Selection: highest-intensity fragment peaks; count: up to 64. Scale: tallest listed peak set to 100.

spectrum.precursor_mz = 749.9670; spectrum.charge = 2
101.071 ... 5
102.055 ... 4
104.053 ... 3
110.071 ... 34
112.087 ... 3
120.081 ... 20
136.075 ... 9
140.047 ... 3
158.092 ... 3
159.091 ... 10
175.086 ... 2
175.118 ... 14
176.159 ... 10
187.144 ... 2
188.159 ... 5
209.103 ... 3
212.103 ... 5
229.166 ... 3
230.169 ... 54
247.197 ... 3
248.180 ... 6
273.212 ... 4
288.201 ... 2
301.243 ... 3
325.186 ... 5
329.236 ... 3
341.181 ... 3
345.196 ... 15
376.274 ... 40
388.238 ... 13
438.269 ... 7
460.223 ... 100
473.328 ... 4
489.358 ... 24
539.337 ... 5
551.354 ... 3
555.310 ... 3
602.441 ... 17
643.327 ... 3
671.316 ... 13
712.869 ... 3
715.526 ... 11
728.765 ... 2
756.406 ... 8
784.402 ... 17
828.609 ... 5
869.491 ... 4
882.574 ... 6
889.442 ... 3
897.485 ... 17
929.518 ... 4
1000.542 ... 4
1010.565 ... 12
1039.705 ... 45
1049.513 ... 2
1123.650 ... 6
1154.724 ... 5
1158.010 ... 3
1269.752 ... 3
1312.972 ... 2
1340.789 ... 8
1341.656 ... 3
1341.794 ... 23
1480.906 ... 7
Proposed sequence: [TMT6plex]-DDPNILLLK[TMT6plex]
Confidence in the match: almost certain
Chemical formula: C63[13C]8H121N13[15N]2O19 | Monoisotopic mass: 1497.9172 Da | Mass error: +1.5 ppm | Intensity explained: 62% | Bond coverage: 7 of 8 | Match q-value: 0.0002 | Order not fixed by the main ion series: P3-N4
Matched peaks:
101.071 ... 5 unassigned
102.055 ... 4 unassigned
104.053 ... 3 unassigned
110.071 ... 34 unassigned
112.087 ... 3 unassigned
120.081 ... 20 unassigned
136.075 ... 9 unassigned
140.047 ... 3 unassigned
158.092 ... 3 unassigned
159.091 ... 10 unassigned
175.086 ... 2 unassigned
175.118 ... 14 unassigned
176.159 ... 10 unassigned
187.144 ... 2 unassigned
188.159 ... 5 unassigned
209.103 ... 3 unassigned
212.103 ... 5 internal PN
229.166 ... 3 unassigned
230.169 ... 54 whole tag
247.197 ... 3 unassigned
248.180 ... 6 unassigned
273.212 ... 4 unassigned
288.201 ... 2 unassigned
301.243 ... 3 unassigned
325.186 ... 5 internal PNI
329.236 ... 3 unassigned
341.181 ... 3 unassigned
345.196 ... 15 b1
376.274 ... 40 y1
388.238 ... 13 unassigned
438.269 ... 7 internal PNIL
460.223 ... 100 b2
473.328 ... 4 unassigned
489.358 ... 24 y2
539.337 ... 5 unassigned
551.354 ... 3 internal PNILL
555.310 ... 3 unassigned
602.441 ... 17 y3
643.327 ... 3 unassigned
671.316 ... 13 b4
712.869 ... 3 unassigned
715.526 ... 11 y4
728.765 ... 2 unassigned
756.406 ... 8 a5
784.402 ... 17 b5
828.609 ... 5 y5
869.491 ... 4 a6
882.574 ... 6 unassigned
889.442 ... 3 unassigned
897.485 ... 17 b6
929.518 ... 4 unassigned
1000.542 ... 4 unassigned
1010.565 ... 12 b7
1039.705 ... 45 y7
1049.513 ... 2 unassigned
1123.650 ... 6 b8
1154.724 ... 5 y8
1158.010 ... 3 unassigned
1269.752 ... 3 unassigned
1312.972 ... 2 unassigned
1340.789 ... 8 unassigned
1341.656 ... 3 unassigned
1341.794 ... 23 unassigned
1480.906 ... 7 unassigned

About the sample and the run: Species of origin: Nematostella vectensis. Experimental condition: material: decellularized mesoglea (extracellular matrix). enzyme=trypsin. Measurements were performed with Q Exactive as the instrument.